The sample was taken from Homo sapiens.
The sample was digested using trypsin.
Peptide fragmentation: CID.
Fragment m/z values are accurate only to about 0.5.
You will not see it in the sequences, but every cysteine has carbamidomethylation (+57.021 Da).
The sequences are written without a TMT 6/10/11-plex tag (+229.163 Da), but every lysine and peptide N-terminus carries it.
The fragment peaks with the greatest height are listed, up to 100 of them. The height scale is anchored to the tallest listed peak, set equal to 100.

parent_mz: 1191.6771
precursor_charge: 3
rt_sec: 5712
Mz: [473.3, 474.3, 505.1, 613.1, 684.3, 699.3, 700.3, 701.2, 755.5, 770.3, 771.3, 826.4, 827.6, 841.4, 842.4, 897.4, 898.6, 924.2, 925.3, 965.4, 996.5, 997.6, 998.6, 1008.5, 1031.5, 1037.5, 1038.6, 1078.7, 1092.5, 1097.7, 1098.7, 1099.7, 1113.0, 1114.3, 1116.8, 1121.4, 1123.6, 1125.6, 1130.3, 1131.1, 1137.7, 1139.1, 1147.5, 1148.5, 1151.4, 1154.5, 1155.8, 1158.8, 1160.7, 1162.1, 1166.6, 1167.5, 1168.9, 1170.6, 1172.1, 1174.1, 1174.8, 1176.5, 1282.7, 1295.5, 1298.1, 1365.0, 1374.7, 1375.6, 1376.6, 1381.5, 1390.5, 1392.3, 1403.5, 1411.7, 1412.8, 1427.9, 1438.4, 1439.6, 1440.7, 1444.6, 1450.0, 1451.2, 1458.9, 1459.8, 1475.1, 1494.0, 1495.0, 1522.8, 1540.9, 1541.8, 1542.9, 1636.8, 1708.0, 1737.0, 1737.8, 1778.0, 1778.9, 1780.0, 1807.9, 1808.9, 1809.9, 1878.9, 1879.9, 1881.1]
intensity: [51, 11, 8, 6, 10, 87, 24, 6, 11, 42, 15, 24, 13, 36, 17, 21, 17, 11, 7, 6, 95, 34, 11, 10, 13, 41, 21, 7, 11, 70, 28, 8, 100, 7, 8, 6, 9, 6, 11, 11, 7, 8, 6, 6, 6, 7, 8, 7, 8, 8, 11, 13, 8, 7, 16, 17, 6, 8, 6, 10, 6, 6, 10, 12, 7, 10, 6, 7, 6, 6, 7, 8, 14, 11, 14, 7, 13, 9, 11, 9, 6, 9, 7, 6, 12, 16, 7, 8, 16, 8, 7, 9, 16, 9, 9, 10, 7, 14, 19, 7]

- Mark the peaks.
  473.3 = y2 +PK, 699.3 = y4 +PE, 770.3 = y5 +A, 841.4 = y6 +A, 1037.5 = y8 +PV, 1166.6 = y9 +E, 1295.5 = y10 +E, 1154.5 = y21^2+, 1374.7 = y26^2+, 1636.8 = y33^2+, 684.3 = b6, 826.4 = b8 +AA, 897.4 = b9 +A, 996.5 = b10 +V, 1097.7 = b11 +T, 1176.5 = b12-18, 1541.8 = b32-18^2+, 474.3 = y2 isotope, 700.3 = y4 isotope, 771.3 = y5 isotope, 842.4 = y6 isotope, 997.6 = b10 isotope, 1038.6 = y8 isotope, 1098.7 = b11 isotope

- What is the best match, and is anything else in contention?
  AVAAAAAAAVTPAAIAAATTTLAQEEPVAAPEPK
Probability: 0.90

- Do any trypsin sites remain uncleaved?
  Count: 0.

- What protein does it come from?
  Serine/arginine repetitive matrix protein 1 (SRRM1, Q8IYB3), residues 836 to 869.

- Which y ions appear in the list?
  y2, y4, y5, y6, y8, y9, y10, y21, y26 and y33.